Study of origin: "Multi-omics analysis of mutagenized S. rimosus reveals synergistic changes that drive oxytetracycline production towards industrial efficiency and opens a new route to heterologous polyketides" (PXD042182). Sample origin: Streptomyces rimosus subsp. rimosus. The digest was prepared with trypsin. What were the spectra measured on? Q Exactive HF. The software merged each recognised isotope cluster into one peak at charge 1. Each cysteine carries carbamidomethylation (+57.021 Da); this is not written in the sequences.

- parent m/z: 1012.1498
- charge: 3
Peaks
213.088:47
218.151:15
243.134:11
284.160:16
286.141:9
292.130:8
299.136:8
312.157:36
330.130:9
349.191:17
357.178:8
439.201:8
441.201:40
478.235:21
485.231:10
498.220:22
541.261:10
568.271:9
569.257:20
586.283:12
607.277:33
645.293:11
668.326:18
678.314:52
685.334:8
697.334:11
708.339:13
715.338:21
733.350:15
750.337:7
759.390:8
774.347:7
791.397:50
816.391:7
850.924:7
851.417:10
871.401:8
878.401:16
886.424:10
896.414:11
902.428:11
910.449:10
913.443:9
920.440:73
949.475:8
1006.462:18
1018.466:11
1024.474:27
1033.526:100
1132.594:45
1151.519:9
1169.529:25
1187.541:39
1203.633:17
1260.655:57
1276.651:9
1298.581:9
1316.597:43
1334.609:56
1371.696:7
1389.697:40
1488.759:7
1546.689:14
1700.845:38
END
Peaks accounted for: [(218.151, "y2"), (349.191, "y3"), (478.235, "y4"), (607.277, "y5"), (678.314, "y6"), (791.397, "y7"), (920.440, "y8"), (1033.526, "y9"), (1132.594, "y10"), (1203.633, "y11"), (1260.655, "y12"), (1389.697, "y13"), (1488.759, "y14"), (1700.845, "y16"), (850.924, "y16++"), (485.231, "b6"), (586.283, "b7"), (733.350, "b8"), (896.414, "b9"), (1024.474, "b10"), (1187.541, "b11"), (1334.609, "b12"), (1546.689, "b14"), (902.428, "y8-H2O"), (1371.696, "y13-H2O"), (299.136, "b4-H2O"), (568.271, "b7-H2O"), (715.338, "b8-H2O"), (878.401, "b9-H2O"), (1169.529, "b11-H2O"), (1316.597, "b12-H2O"), (213.088, "PD internal"), (243.134, "LE internal"), (286.141, "TSP internal"), (292.130, "YQ internal"), (312.157, "PDV internal"), (330.130, "AEE internal"), (357.178, "TSPA internal"), (439.201, "FYQ internal"), (441.201, "PDVE internal"), (498.220, "PDVEG internal"), (569.257, "PDVEGA internal"), (708.339, "PATFYQ internal")]
Possible peptides:
1. AGTSPATFYQYFPDVEGAVLEIAEEMAK | firm
PTMs: none | Theoretical neutral mass: 3033.4318 Da | Precursor error: -1.4 ppm | Cleavages seen: 20 of 27 | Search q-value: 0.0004 | Species: Streptomyces rimosus | Observed mass: 3033.428 Da | Order not shown by the fragments: A1-A6, P13-D14, A27-K28